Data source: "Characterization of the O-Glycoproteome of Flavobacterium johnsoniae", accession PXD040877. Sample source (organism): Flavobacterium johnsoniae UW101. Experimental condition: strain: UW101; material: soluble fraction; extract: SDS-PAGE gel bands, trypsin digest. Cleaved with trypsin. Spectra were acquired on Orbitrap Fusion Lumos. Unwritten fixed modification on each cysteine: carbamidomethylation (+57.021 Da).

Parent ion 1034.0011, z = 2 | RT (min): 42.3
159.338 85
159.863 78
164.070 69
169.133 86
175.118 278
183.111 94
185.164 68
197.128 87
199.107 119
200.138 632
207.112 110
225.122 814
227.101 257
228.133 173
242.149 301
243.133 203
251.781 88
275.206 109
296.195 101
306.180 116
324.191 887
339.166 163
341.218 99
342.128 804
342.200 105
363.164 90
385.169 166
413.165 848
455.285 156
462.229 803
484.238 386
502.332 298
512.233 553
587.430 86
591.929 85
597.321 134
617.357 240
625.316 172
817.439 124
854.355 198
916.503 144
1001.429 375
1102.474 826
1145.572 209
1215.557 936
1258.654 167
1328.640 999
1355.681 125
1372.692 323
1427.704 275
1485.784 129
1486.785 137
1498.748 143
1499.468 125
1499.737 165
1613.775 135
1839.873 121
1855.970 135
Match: NIPEDAVILTFNYDTGER
P(correct): 0.99
Formula: C91H139N23O32
Theoretical neutral mass: 2065.9956 Da
Mass error: -3.9 ppm
Explained intensity: 53%
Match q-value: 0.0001
Source protein: Cysteine synthase (Fjoh_4653, A5FAW7)
Peaks accounted for: 1328.64 (y11) | 1215.56 (y10) | 413.17 (PEDA internal) | 1102.47 (y9) | 342.13 (PED internal) | 462.23 (y4) | 200.14 (a2) | 512.23 (PEDAV internal) | 1001.43 (y8) | 175.12 (y1) | 1427.70 (y12) | 854.36 (y7) | 228.13 (b2) | 625.32 (PEDAVI internal) | 1498.75 (y13) | 1613.78 (y14) | 1839.87 (y16) | 363.16 (TFN internal)